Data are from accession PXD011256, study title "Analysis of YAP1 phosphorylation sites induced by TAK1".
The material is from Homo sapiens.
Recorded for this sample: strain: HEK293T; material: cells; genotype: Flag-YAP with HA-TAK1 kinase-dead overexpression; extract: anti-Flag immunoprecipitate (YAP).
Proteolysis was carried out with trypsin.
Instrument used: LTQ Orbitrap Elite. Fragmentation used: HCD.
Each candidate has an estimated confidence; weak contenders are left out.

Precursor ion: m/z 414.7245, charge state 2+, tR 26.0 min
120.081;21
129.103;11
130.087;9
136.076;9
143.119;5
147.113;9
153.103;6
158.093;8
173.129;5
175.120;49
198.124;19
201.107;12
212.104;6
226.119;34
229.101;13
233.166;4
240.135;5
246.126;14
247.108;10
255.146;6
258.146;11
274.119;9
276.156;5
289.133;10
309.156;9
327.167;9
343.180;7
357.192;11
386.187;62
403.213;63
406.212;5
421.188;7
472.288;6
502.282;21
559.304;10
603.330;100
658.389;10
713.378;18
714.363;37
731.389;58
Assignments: y1 +R = 175.12; y3 +PM = 403.21; y4 +V = 502.28; y5 +T = 603.33; y6 +Q = 731.39; b2 +PQ = 226.12; b3 +T = 327.17; y1-NH3 = 158.09; y2-NH3 = 289.13; y3-NH3 = 386.19; y6-H2O = 713.38; y6-NH3 = 714.36; y6-H2O^2+ = 357.19; b3-H2O = 309.16; a2 = 198.12; precursor-NH3^2+ = 406.21; int. PM-CO = 201.11; int. PM = 229.10
Possible peptides:
  PQTVPMR: secure
PTMs: none
Monoisotopic mass: 827.4324 Da
Error: +2.5 ppm
Bond coverage: 5 of 6